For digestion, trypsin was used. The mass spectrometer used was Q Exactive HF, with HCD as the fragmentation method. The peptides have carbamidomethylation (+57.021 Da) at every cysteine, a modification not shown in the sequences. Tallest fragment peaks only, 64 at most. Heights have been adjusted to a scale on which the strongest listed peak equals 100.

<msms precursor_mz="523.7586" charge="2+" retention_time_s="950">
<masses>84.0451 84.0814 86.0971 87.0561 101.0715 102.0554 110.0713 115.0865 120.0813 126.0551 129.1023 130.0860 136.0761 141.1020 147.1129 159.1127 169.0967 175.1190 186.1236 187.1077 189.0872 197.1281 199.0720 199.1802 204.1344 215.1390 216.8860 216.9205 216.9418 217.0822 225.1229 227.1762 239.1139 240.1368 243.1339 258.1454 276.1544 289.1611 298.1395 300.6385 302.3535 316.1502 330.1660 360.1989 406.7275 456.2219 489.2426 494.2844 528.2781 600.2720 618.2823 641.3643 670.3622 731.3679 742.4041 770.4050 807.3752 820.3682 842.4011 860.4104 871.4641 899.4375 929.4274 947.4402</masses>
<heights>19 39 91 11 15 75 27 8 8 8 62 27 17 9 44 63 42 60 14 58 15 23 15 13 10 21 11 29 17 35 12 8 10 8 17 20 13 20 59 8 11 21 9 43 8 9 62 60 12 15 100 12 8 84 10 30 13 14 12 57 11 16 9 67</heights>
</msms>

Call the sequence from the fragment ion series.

Since the precursor at m/z 523.7586 has charge 2+, its neutral mass is 1045.503 Da.

Beginning at water plus a proton (19.018), read the y ions from the C-terminus:
y1 175.1190: +156.1012 = R
y2 289.1611: +114.0421 = N
y3 360.1989: +71.0378 = A
y4 489.2426: +129.0437 = E
y5 618.2823: +129.0397 = E
y6 731.3679: +113.0856 = L/I
y7 860.4104: +129.0425 = E
y8 947.4402: +87.0298 = S
Step from the last y ion to MH+: 99.07 = V

b fragments, read from the N-terminus, starting with one proton (1.007):
b2 187.1077: +186.1004 = a gap consistent with S + V
b3 316.1502: +129.0425 = E

So the match is VSELEEANR, and its mass works out to 1045.504 Da. The steps do not tell L from I, so the letters chosen there are not shown by the ladders.

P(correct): 0.99
Annotated peaks:
84.05	E-H2O immonium
86.10	L/I immonium
87.06	N immonium
102.06	E immonium
159.11	a2+
169.10	b2-H2O+
175.12	y1+
187.11	b2+
189.09	int(SE-CO)
199.07	int(SE-H2O)
215.14	int(EL-CO)
217.08	int(SE)
225.12	int(EL-H2O)
243.13	int(EL)
289.16	y2+
298.14	b3-H2O+
300.64	y5-H2O++
316.15	b3+
330.17	int(SEL)
360.20	y3+
489.24	y4+
600.27	y5-H2O+
618.28	y5+
731.37	y6+
842.40	y7-H2O+
860.41	y7+
929.43	y8-H2O+
947.44	y8+